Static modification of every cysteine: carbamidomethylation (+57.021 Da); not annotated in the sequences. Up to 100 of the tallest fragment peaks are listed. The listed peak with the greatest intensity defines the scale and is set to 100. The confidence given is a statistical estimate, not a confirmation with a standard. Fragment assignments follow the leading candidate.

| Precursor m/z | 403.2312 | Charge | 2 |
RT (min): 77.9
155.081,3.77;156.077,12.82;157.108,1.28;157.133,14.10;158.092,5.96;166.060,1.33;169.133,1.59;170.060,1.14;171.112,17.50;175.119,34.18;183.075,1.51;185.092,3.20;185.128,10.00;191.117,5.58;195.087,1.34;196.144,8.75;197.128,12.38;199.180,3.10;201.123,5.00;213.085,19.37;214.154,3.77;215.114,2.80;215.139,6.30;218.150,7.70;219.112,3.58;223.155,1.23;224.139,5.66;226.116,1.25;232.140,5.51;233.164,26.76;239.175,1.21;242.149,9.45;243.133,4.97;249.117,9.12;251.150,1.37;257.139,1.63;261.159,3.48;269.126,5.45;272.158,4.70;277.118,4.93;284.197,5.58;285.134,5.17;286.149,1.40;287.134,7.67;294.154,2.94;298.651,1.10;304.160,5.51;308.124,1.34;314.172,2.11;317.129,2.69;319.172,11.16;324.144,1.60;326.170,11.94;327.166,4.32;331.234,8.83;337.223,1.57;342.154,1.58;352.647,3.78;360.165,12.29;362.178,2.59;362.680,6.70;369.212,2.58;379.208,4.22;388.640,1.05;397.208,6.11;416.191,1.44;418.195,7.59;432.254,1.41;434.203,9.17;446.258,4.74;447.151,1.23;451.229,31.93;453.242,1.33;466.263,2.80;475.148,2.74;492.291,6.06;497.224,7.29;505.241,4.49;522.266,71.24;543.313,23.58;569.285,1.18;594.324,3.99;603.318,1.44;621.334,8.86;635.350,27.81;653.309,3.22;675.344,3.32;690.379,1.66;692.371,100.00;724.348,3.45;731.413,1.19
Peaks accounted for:
692.371 → y(6)
522.266 → y(4)
175.119 → y(1)
451.229 → y(3)
635.350 → y(5)
171.112 → b(2)
157.133 → int LA-CO
185.128 → int LA
242.149 → int GLA
434.203 → y(3)-NH3
287.134 → y(2)-NH3
158.092 → y(1)-NH3
191.117 → int AF-CO
284.197 → b(3)
304.160 → y(2)
277.118 → int FE
505.241 → y(4)-NH3
219.112 → int AF
675.344 → y(6)-NH3
337.223 → b(4)-H2O
286.149 → y(2)-H2O
157.108 → y(1)-H2O
Rank 1: LGLAFER
Probability correct: 99%
Modified residues: none
Molecular formula: C37H60N10O10
Mass error: -1.9 ppm
Explained intensity: 52%
Bond coverage: 6 of 6
Protein match: DUF1638 domain-containing protein (SPO2162, Q5LRG6)
Species: Ruegeria pomeroyi
Probably co-isolated: LFPDIAK, 2+, precursor 402.24. Ions: y(2) 218.150, b(2) 261.159, y(3) 331.234, y(4) 446.258, y(5) 543.313, y(6) 690.379

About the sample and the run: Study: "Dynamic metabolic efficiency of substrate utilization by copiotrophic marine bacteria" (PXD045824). Species in the dataset: Alteromonas macleodii and Ruegeria pomeroyi DSS-3. The sample: strain: DSS-3; material: cells; medium: acetate. Cleavage enzyme: trypsin. The measurements were made on Orbitrap Fusion.